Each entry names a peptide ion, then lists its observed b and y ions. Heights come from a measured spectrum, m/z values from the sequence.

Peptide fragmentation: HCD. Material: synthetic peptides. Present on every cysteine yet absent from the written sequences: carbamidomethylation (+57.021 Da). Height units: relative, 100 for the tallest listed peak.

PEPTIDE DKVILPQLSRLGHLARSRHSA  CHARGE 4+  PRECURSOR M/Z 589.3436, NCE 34
x: 177.087, RelativeIntensity: 6, label: y2+
x: 244.129, RelativeIntensity: 37, label: b2+
x: 314.146, RelativeIntensity: 8, label: y3+
x: 343.198, RelativeIntensity: 24, label: b3+
x: 456.282, RelativeIntensity: 5, label: b4+
x: 483.271, RelativeIntensity: 3, label: y13+++
x: 546.294, RelativeIntensity: 4, label: y10++
x: 557.279, RelativeIntensity: 12, label: y5+
x: 596.003, RelativeIntensity: 76, label: y16+++
x: 602.837, RelativeIntensity: 3, label: y11++
x: 633.698, RelativeIntensity: 55, label: y17+++
x: 671.392, RelativeIntensity: 100, label: y18+++
x: 681.076, RelativeIntensity: 7, label: b18+++
x: 704.415, RelativeIntensity: 65, label: y19+++
x: 893.501, RelativeIntensity: 16, label: y16++
x: 950.043, RelativeIntensity: 3, label: y17++

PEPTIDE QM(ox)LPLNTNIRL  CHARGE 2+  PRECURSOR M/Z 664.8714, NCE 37
x: 276.101, RelativeIntensity: 18, label: b2+
x: 288.203, RelativeIntensity: 4, label: y2+
x: 389.185, RelativeIntensity: 3, label: b3+
x: 470.782, RelativeIntensity: 8, label: y8++
x: 515.330, RelativeIntensity: 4, label: y4+
x: 599.322, RelativeIntensity: 7, label: b5+
x: 599.324, RelativeIntensity: 7, label: b10++
x: 616.378, RelativeIntensity: 9, label: y5+
x: 730.421, RelativeIntensity: 24, label: y6+
x: 843.505, RelativeIntensity: 16, label: y7+
x: 940.557, RelativeIntensity: 100, label: y8+
x: 1053.641, RelativeIntensity: 27, label: y9+

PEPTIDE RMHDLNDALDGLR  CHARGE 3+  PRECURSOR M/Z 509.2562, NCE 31
x: 175.119, RelativeIntensity: 13, label: y1+
x: 213.108, RelativeIntensity: 7, label: b3++
x: 270.621, RelativeIntensity: 56, label: b4++
x: 287.171, RelativeIntensity: 3, label: y5++
x: 288.149, RelativeIntensity: 4, label: b2+
x: 288.203, RelativeIntensity: 1, label: y2+
x: 327.163, RelativeIntensity: 17, label: b5++
x: 345.224, RelativeIntensity: 42, label: y3+
x: 384.185, RelativeIntensity: 25, label: b6++
x: 425.208, RelativeIntensity: 13, label: b3+
x: 441.698, RelativeIntensity: 100, label: b7++
x: 460.251, RelativeIntensity: 55, label: y4+
x: 477.217, RelativeIntensity: 23, label: b8++
x: 533.759, RelativeIntensity: 1, label: b9++
x: 540.235, RelativeIntensity: 41, label: b4+
x: 573.336, RelativeIntensity: 52, label: y5+
x: 591.272, RelativeIntensity: 2, label: b10++
x: 644.373, RelativeIntensity: 28, label: y6+
x: 653.319, RelativeIntensity: 10, label: b5+
x: 759.400, RelativeIntensity: 24, label: y7+
x: 767.362, RelativeIntensity: 5, label: b6+
x: 873.442, RelativeIntensity: 22, label: y8+
x: 882.389, RelativeIntensity: 8, label: b7+
x: 953.426, RelativeIntensity: 8, label: b8+
x: 986.527, RelativeIntensity: 3, label: y9+
x: 1101.553, RelativeIntensity: 1, label: y10+

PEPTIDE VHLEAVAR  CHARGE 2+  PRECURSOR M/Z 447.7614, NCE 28
x: 175.119, RelativeIntensity: 4, label: y1+
x: 237.135, RelativeIntensity: 54, label: b2+
x: 246.156, RelativeIntensity: 1, label: y2+
x: 345.224, RelativeIntensity: 2, label: y3+
x: 350.219, RelativeIntensity: 11, label: b3+
x: 398.227, RelativeIntensity: 83, label: y7++
x: 416.262, RelativeIntensity: 11, label: y4+
x: 479.261, RelativeIntensity: 2, label: b4+
x: 545.304, RelativeIntensity: 34, label: y5+
x: 550.298, RelativeIntensity: 1, label: b5+
x: 658.388, RelativeIntensity: 100, label: y6+
x: 720.404, RelativeIntensity: 1, label: b7+
x: 795.447, RelativeIntensity: 3, label: y7+